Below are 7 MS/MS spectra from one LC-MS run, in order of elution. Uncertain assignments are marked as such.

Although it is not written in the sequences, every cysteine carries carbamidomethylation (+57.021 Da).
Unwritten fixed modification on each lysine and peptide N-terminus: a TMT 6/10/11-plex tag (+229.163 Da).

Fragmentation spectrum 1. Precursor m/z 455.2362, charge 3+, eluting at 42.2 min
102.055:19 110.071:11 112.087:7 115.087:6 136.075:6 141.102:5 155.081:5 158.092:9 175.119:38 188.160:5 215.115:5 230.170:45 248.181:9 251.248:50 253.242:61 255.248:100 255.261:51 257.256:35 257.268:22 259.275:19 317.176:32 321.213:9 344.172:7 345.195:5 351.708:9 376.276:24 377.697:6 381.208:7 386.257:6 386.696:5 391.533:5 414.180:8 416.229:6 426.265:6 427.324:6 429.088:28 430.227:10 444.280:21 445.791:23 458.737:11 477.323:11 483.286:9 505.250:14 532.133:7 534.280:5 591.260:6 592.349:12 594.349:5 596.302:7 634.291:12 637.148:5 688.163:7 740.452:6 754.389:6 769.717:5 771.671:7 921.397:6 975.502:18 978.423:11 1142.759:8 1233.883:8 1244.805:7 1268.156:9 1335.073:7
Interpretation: RGGTEEGSWR (confidence 0.90)
Molecular formula: C54[13C]4H91N18[15N]O19; Calculated mass: 1362.6843 Da; Precursor mass error: +1.8 ppm; Share of listed intensity explained: 22%; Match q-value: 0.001; Order not fixed by the main ion series: G3-E5, S8-W9
Ions assigned:
175.119: y1
505.250: y4
634.291: y5
921.397: y8
978.423: y9
430.227: b6++
458.737: b7++
158.092: y1-NH3
344.172: y2-NH3
426.265: b2-NH3
483.286: b3-NH3
102.055: immonium E
112.087: immonium R-NH3
230.170: intact tag

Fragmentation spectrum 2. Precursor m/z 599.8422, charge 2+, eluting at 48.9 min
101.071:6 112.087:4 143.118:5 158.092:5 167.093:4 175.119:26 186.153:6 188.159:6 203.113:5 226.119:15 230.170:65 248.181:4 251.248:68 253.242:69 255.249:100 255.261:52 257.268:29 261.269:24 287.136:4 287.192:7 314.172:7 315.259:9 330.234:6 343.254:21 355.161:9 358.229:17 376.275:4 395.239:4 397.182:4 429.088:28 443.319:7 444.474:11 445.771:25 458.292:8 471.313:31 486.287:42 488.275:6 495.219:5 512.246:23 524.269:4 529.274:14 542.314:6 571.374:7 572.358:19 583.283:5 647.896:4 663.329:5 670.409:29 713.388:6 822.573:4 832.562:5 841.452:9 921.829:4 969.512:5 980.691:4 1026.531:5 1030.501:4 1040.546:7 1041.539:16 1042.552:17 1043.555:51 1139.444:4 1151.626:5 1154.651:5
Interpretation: QQIAPQER (confidence 0.50); something else (confidence 0.50)
Ions assigned:
175.119: y1
529.274: y4
713.388: y6
841.452: y7
358.229: b1
486.287: b2
670.409: b4
158.092: y1-NH3
287.136: y2-NH3
512.246: y4-NH3
583.283: y5-NH3
330.234: a1
458.292: a2
571.374: a3
101.071: immonium Q
112.087: immonium R-NH3
230.170: intact tag

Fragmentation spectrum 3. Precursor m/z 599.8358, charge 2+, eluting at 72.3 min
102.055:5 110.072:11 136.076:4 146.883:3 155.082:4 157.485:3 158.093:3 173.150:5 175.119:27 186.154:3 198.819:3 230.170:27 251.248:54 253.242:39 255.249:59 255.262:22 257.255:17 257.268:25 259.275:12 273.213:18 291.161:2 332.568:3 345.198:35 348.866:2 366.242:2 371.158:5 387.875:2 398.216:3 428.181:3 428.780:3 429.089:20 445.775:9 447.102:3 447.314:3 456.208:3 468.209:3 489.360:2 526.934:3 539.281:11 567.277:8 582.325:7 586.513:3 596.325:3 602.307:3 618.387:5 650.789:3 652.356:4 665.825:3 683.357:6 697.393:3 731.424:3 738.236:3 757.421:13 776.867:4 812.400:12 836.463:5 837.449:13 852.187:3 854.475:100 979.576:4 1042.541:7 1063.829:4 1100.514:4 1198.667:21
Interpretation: DPPGSEVIR (confidence 0.90)
Molecular formula: C49[13C]4H88N13[15N]O17; Calculated mass: 1197.6556 Da; Precursor mass error: +1.2 ppm; Share of listed intensity explained: 41%; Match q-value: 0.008; Order not fixed by the main ion series: P3-G4, V7-I8
Ions assigned:
175.119: y1
757.421: y7
854.475: y8
345.198: b1
596.325: b4
683.357: b5
812.400: b6
158.093: y1-NH3
836.463: y8-H2O
837.449: y8-NH3
1198.667: precursor
371.158: internal-PGSE
468.209: internal-PPGSE
567.277: internal-PPGSEV
102.055: immonium E
230.170: intact tag

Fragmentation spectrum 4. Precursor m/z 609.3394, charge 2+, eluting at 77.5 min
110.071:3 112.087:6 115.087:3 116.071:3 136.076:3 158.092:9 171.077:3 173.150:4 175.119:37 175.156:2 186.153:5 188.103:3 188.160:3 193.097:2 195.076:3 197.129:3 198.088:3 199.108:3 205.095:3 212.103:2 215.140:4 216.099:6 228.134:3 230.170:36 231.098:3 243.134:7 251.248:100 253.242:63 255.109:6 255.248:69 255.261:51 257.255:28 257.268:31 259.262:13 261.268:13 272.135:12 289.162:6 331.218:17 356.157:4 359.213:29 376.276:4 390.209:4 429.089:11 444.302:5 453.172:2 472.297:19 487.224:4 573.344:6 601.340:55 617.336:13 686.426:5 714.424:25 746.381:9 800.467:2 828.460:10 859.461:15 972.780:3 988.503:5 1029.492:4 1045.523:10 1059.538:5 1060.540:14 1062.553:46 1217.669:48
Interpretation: EIELNTNR (confidence 0.90)
Molecular formula: C48[13C]4H89N14[15N]O18; Calculated mass: 1216.6615 Da; Precursor mass error: +2.3 ppm; Share of listed intensity explained: 40%; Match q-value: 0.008; Order not fixed by the main ion series: none
Ions assigned:
175.119: y1
289.162: y2
390.209: y3
617.336: y5
746.381: y6
859.461: y7
359.213: b1
472.297: b2
601.340: b3
714.424: b4
828.460: b5
158.092: y1-NH3
272.135: y2-NH3
487.224: y4-NH3
331.218: a1
444.302: a2
573.344: a3
686.426: a4
800.467: a5
1217.669: precursor
112.087: immonium R-NH3
230.170: intact tag

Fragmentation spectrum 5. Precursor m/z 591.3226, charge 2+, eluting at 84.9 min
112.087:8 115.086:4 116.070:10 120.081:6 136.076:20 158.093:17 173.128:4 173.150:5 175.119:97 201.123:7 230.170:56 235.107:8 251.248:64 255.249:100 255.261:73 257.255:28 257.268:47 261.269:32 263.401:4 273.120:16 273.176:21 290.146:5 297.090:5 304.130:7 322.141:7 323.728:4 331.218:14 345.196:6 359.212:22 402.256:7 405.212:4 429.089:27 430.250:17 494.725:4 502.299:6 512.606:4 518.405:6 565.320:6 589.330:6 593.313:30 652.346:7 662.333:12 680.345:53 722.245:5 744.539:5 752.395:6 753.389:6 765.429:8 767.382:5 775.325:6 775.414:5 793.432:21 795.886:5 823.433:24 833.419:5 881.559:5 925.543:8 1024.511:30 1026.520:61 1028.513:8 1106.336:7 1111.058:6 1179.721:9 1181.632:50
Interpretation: EAYSLVDR (confidence 0.98)
Molecular formula: C49[13C]4H85N12[15N]O17; Calculated mass: 1180.6291 Da; Precursor mass error: +1.3 ppm; Share of listed intensity explained: 44%; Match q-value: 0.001; Order not fixed by the main ion series: none
Ions assigned:
175.119: y1
290.146: y2
502.299: y4
589.330: y5
752.395: y6
823.433: y7
359.212: b1
430.250: b2
593.313: b3
680.345: b4
793.432: b5
158.093: y1-NH3
273.120: y2-NH3
662.333: b4-H2O
775.414: b5-H2O
331.218: a1
402.256: a2
565.320: a3
652.346: a4
1181.632: precursor
304.130: internal-AYS-H2O
322.141: internal-AYS
112.087: immonium R-NH3
136.076: immonium Y
230.170: intact tag

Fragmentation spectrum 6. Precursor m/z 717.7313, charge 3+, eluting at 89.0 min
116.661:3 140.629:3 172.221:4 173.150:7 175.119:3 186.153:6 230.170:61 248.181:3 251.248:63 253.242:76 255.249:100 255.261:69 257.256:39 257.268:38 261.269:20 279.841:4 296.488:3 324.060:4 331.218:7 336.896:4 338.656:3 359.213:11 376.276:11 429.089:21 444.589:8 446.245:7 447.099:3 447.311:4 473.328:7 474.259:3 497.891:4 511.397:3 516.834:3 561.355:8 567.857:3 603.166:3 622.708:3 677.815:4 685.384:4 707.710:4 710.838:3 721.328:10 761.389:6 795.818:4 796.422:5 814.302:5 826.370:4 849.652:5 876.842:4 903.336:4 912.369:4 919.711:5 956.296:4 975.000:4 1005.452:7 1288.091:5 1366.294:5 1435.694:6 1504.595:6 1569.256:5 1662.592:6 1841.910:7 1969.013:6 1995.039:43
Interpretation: ESLSDEDKLDNAK (confidence 0.80); something else (confidence 0.20)
Ions assigned:
376.276: y1
447.311: y2
561.355: y3
359.213: b1
446.245: b2
761.389: b5
1005.452: b7
331.218: a1
230.170: intact tag

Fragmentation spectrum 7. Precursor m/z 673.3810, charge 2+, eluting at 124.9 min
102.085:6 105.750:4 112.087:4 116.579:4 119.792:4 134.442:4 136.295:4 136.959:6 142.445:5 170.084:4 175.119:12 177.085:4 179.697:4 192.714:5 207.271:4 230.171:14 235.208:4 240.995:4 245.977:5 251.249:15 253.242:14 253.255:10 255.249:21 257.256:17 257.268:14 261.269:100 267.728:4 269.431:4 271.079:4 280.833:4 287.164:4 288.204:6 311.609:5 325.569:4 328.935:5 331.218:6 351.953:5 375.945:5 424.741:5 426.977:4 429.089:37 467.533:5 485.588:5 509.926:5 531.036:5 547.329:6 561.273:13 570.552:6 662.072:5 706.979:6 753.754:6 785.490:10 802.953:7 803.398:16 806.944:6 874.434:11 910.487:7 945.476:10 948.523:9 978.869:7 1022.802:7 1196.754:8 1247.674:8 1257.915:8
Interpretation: ESDLEAALLR (confidence 0.80); something else (confidence 0.20)
Ions assigned:
175.119: y1
288.204: y2
785.490: y7
561.273: b3
803.398: b5
874.434: b6
945.476: b7
331.218: a1
112.087: immonium R-NH3
230.171: intact tag

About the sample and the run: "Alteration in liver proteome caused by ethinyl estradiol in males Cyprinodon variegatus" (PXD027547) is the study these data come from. Origin (species): Cyprinodon variegatus. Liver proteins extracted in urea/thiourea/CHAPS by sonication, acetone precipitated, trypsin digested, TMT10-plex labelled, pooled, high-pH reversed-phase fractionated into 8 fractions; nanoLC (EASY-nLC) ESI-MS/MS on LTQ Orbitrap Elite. Conditions of this sample: run type: fraction series; material: liver; sex: male; TMT mix: 5 ethinyl estradiol 100 ng/L pools and 5 solvent control (DMSO) pools; time: 7 days exposure. Proteolysis: trypsin. The mass spectrometer used for acquisition was LTQ Orbitrap Elite.